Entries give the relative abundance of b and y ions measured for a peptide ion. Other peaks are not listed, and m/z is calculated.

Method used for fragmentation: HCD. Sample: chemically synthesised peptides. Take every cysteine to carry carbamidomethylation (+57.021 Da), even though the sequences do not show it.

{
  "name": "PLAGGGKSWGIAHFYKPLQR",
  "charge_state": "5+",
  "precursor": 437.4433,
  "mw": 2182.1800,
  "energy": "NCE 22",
  "peak_list": [[175.119, 3, "y1"], [211.144, 35, "b2"], [257.161, 26, "y4++"], [282.181, 7, "b3"], [291.174, 8, "b7++"], [303.178, 6, "y2"], [317.852, 2, "y7+++"], [321.208, 3, "y5++"], [334.690, 4, "b8++"], [339.203, 2, "b4"], [363.538, 30, "y8+++"], [387.217, 15, "y9+++"], [396.224, 2, "b5"], [402.740, 10, "y6++"], [411.556, 21, "b13+++"], [416.262, 7, "y3"], [424.912, 2, "y10+++"], [427.730, 3, "b9++"], [443.919, 26, "y11+++"], [453.246, 5, "b6"], [456.240, 13, "b10++"], [460.579, 7, "b14+++"], [476.274, 75, "y7++"], [505.945, 14, "y12+++"], [512.782, 10, "b11++"], [513.314, 32, "y4"], [514.933, 3, "b15+++"], [534.956, 33, "y13+++"], [544.804, 29, "y8++"], [548.301, 10, "b12++"], [557.632, 10, "b16+++"], [580.322, 21, "y9++"], [581.341, 11, "b7"], [596.662, 3, "y15+++"], [615.669, 15, "y16+++"], [616.830, 7, "b13++"], [634.676, 100, "y17+++"], [636.864, 4, "y10++"], [641.409, 3, "y5"], [658.355, 40, "y18+++"], [665.375, 33, "y11++"], [801.931, 3, "y13++"], [804.473, 5, "y6"], [951.541, 3, "y7"]]
}

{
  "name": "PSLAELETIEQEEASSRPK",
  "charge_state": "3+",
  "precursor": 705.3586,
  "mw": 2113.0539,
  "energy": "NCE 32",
  "peak_list": [[147.113, 7, "y1"], [185.092, 72, "b2"], [244.166, 31, "y2"], [287.669, 3, "y5++"], [298.176, 45, "b3"], [323.188, 5, "y6++"], [369.213, 33, "b4"], [387.709, 7, "y7++"], [400.267, 12, "y3"], [452.230, 11, "y8++"], [487.299, 29, "y4"], [498.256, 57, "b5"], [516.259, 16, "y9++"], [574.331, 77, "y5"], [580.781, 17, "y10++"], [611.340, 35, "b6"], [637.323, 13, "y11++"], [645.368, 100, "y6"], [687.847, 23, "y12++"], [740.383, 42, "b7"], [752.368, 25, "y13++"], [774.410, 94, "y7"], [808.910, 29, "y14++"], [841.430, 52, "b8"], [873.431, 39, "y15++"], [903.453, 85, "y8"], [908.950, 60, "y16++"], [954.514, 10, "b9"], [965.492, 33, "y17++"], [1009.008, 54, "y18++"], [1031.512, 58, "y9"], [1083.557, 11, "b10"], [1160.554, 70, "y10"], [1211.615, 4, "b11"], [1273.638, 17, "y11"], [1374.686, 22, "y12"], [1503.729, 14, "y13"], [1616.813, 3, "y14"]]
}

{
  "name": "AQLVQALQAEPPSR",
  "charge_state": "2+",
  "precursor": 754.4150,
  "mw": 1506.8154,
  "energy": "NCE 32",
  "peak_list": [[175.119, 4, "y1"], [200.103, 68, "b2"], [262.151, 1, "y2"], [313.187, 51, "b3"], [359.204, 5, "y3"], [412.255, 14, "b4"], [449.243, 1, "y8++"], [456.257, 100, "y4"], [540.314, 3, "b5"], [585.299, 9, "y5"], [611.351, 6, "b6"], [656.336, 20, "y6"], [724.435, 4, "b7"], [784.395, 28, "y7"], [897.479, 30, "y8"], [923.531, 1, "b9"], [968.516, 41, "y9"], [1096.575, 56, "y10"], [1195.643, 27, "y11"], [1308.727, 14, "y12"]]
}

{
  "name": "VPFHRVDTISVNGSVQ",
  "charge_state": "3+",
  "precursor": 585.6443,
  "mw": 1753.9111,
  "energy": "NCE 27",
  "peak_list": [[147.076, 100, "y1"], [197.128, 4, "b2"], [246.145, 29, "y2"], [533.296, 4, "b9++"], [576.812, 12, "b10++"], [626.346, 6, "b11++"], [683.367, 7, "b12++"], [706.368, 3, "y13++"], [711.878, 13, "b13++"], [755.394, 19, "b14++"], [804.928, 7, "b15++"], [1065.584, 4, "b9"]]
}